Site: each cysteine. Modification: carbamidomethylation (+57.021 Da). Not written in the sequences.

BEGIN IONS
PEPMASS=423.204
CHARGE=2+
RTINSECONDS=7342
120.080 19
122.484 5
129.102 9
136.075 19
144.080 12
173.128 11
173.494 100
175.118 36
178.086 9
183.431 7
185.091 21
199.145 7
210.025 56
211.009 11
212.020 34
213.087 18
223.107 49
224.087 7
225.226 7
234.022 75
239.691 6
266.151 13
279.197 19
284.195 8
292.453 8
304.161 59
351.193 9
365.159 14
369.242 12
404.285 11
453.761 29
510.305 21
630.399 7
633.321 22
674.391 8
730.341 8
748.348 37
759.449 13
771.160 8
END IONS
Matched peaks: 175.118 is y1, 304.161 is y2, 633.321 is y5, 213.087 is b2, 185.091 is a2
Putative peptide: DPLSEER (confidence 70%) / PDLSEER (confidence 5%)
Two adjacent residues could be the other way round.

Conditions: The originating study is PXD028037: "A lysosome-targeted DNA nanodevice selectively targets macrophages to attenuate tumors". Source species: Mus musculus. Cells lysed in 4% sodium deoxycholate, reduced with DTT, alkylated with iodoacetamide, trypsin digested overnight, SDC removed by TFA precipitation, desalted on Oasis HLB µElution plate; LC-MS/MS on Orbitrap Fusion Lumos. Proteolysis was carried out with trypsin. For these measurements the instrument was Orbitrap Fusion Lumos and fragmentation was done by HCD.